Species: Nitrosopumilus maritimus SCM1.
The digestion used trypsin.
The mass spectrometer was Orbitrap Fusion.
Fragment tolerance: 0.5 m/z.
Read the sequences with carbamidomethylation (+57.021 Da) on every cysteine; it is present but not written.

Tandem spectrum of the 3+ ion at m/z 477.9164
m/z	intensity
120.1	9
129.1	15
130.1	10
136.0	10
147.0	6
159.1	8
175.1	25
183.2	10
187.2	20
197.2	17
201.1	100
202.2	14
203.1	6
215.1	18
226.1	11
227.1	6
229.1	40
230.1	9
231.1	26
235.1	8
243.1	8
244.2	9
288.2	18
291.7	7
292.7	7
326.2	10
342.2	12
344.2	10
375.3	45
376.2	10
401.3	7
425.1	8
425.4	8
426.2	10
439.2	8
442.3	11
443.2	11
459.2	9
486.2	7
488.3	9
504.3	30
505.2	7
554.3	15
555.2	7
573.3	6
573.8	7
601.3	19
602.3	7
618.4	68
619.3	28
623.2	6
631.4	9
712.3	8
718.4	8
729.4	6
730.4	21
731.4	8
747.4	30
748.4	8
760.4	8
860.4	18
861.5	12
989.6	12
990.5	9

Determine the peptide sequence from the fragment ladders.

For the precursor at m/z 477.9164 in charge state 3+, the neutral mass is 1430.727 Da.

y ladder, read from the C-terminal end, beginning with water plus a proton (19.018):
y1 175.1: +156.1 = R
y2 288.2: +113.1 = L/I
y3 375.3: +87.1 = S
y4 504.3: +129.0 = E
y5 618.4: +114.1 = N
y6 747.4: +129.0 = E
y7 860.4: +113.0 = L/I
y8 989.6: +129.2 = E
Going from the last y ion to the whole peptide (MH+): 442.1 = a gap that this step does not resolve

b ions in order from the N-terminus, measured from a proton (1.007):
b2 229.1: +228.1 = perhaps D + L/I, or E + V, or M + P, or N + N (order unknown)
b3 342.2: +113.1 = L/I

Across the two ladders, b 342.2 to the complement of y 989.6: 100.9 = T

Putting the steps together: [228.1]LTELENESLR. This is not a full sequence. Each L may be isoleucine.

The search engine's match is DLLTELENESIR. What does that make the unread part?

228.1: DL, 228.111 by calculation
Peptide mass: 1430.725 Da (calculated).

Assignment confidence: very high, 99%
Annotated peaks: 175.1 y1, 201.1 a2, 229.1 b2, 288.2 y2, 342.2 b3, 375.3 y3, 376.2 y3 M+1, 425.4 b4-H2O, 504.3 y4, 505.2 y4 M+1, 554.3 b5-H2O, 555.2 b5-H2O M+1, 601.3 y5-NH3, 618.4 y5, 619.3 y5 M+1, 729.4 y6-H2O, 730.4 y6-NH3, 731.4 y6-NH3 M+1, 747.4 y6, 748.4 y6 M+1, 860.4 y7, 861.5 y7 M+1, 989.6 y8, 990.5 y8 M+1